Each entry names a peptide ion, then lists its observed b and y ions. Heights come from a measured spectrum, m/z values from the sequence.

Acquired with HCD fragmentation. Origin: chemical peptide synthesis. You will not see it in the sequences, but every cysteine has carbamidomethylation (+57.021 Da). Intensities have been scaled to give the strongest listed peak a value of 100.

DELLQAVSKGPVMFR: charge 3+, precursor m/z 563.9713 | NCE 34
175.12,26[y1]  245.08,100[b2]  322.19,5[y2]  325.18,5[y5^2]  358.16,34[b3]  417.74,7[y7^2]  453.23,7[y3]  461.25,14[y8^2]
471.24,4[b4]  510.79,12[y9^2]  546.31,32[y10^2]  552.30,6[y4]  610.33,28[y11^2]  619.34,1[b12^2]  649.35,17[y5]  666.88,34[y12^2]
670.34,2[b6]  706.37,40[y6]  723.42,22[y13^2]  834.47,7[y7]  921.50,19[y8]  1020.57,7[y9]  1091.60,6[y10]  1219.66,1[y11]

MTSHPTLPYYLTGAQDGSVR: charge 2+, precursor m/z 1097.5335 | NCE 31
175.12,6[y1]  418.24,40[y4]  457.19,42[b4]  533.27,3[y5]  554.24,2[b5]  655.29,10[b6]  661.33,3[y6]  713.85,5[y13^2]
732.36,5[y7]  768.37,19[b7]  789.38,9[y8]  869.44,4[y16^2]  890.43,13[y9]  937.97,4[y17^2]  981.49,2[y18^2]  1003.52,11[y10]
1166.58,8[y11]  1329.64,5[y12]  1426.70,100[y13]  1539.78,12[y14]  1640.83,11[y15]  1737.88,66[y16]

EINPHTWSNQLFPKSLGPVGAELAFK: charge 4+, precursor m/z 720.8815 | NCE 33
147.11,14[y1]  183.11,1[y3^2]  243.13,15[b2]  294.18,32[y2]  339.69,1[y6^2]  357.18,5[b3]  365.22,21[y3]  368.21,1[y7^2]
454.23,1[b4]  466.27,21[y9^2]  478.30,21[y4]  483.23,4[b8^2]  494.78,4[y10^2]  540.25,4[b9^2]  591.29,6[b5]  604.28,11[b10^2]
607.34,17[y5]  658.88,9[y13^2]  660.82,4[b11^2]  678.38,13[y6]  692.34,7[b6]  707.41,58[y14^2]  730.40,1[y20^3]  734.35,1[b12^2]
735.40,100[y7]  780.94,30[y15^2]  809.77,5[y22^3]  834.47,19[y8]  837.48,7[y16^2]  842.12,2[y23^3]  878.42,3[b7]  890.44,2[b15^2]
901.51,1[y17^2]  931.52,13[y9]  965.45,7[b8]  975.50,7[b17^2]  988.55,19[y10]  1002.05,1[y19^2]  1079.49,5[b9]  1095.09,1[y20^2]
1101.63,5[y11]  1145.62,2[y21^2]  1188.66,12[y12]  1207.55,7[b10]  1258.65,1[b23^2]  1316.76,3[y13]  1320.63,6[b11]  1413.81,5[y14]
1467.70,10[b12]

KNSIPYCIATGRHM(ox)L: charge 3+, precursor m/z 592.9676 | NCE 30
132.10,21[y1]  270.66,4[b5^2]  279.14,15[y2]  315.16,22[y5^2]  330.18,4[b3]  352.19,11[b6^2]  365.69,17[y6^2]  401.21,28[y7^2]
416.20,7[y3]  432.21,29[b7^2]  443.26,57[b4]  457.75,11[y8^2]  537.76,17[y9^2]  540.31,21[b5]  572.30,32[y4]  619.29,8[y10^2]
629.32,37[y5]  667.82,93[y11^2]  681.35,5[b12^2]  703.38,53[b6]  724.36,10[y12^2]  730.37,76[y6]  749.88,18[b13^2]  767.88,15[y13^2]
801.40,100[y7]  824.90,31[y14^2]  863.41,41[b7]  914.49,35[y8]  976.49,8[b8]  1074.52,11[y9]  1334.63,11[y11]

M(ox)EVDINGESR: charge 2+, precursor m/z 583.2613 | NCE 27
175.12,2[y1]  262.15,14[y2]  277.09,57[b2]  338.17,1[y6^2]  376.15,44[b3]  391.19,2[y3]  445.22,1[y8^2]  448.22,15[y4]
491.18,17[b4]  562.26,50[y5]  604.26,5[b5]  675.34,28[y6]  718.31,1[b6]  775.33,1[b7]  790.37,100[y7]  889.44,72[y8]
904.37,1[b8]  1018.48,11[y9]

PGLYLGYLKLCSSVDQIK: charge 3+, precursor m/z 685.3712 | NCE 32
147.11,37[y1]  155.08,100[b2]  260.20,16[y2]  268.17,97[b3]  388.26,18[y3]  431.23,53[b4]  503.28,15[y4]  544.31,23[b5]
589.32,29[y10^2]  601.33,13[b6]  602.35,15[y5]  639.85,5[b11^2]  645.86,13[y11^2]  689.38,15[y6]  727.39,14[y12^2]  755.90,69[y13^2]
764.40,33[b7]  776.41,36[y7]  776.42,36[b14^2]  812.44,62[y14^2]  833.93,10[b15^2]  877.48,13[b8]  893.97,55[y15^2]  936.45,59[y8]
950.52,13[y16^2]  979.03,41[y17^2]  1049.53,57[y9]  1177.62,25[y10]  1290.71,9[y11]